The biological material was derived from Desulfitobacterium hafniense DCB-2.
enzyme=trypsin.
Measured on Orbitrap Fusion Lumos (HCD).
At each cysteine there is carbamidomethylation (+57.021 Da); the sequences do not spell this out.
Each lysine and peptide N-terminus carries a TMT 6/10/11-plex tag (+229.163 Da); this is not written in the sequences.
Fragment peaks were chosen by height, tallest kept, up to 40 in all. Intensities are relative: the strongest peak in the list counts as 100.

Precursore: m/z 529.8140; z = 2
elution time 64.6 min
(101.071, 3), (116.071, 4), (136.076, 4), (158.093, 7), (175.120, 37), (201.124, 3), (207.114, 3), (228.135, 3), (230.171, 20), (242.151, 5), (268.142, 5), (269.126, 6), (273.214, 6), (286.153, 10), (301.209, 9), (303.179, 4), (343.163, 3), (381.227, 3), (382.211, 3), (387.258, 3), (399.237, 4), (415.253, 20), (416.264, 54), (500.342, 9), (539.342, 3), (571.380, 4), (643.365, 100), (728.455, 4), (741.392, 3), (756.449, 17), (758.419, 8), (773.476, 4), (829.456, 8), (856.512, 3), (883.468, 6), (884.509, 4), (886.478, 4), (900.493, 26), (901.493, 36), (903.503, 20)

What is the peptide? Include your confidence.
  ANLDLQR	very high

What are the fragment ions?
b4 643.365
y3 416.264
y1 175.120
b2 415.253
cleaved tag 230.171
b5 756.449
y2-17 286.153
b1 301.209
a3 500.342
y6 758.419
y1-17 158.093
a1 273.214
int(LQ) 242.151
b6 884.509
a5 728.455
y2 303.179
y3-17 399.237
int(NL) 228.135
y6-17 741.392
int(NLD) 343.163
imm(Q) 101.071
a2 387.258
a6 856.512

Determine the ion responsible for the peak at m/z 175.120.
m/z 175.120, ion y1, the last residue (R), charge 1+.

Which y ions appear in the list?
y1, y2, y3 and y6.

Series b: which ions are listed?
b1, b2, b4, b5 and b6.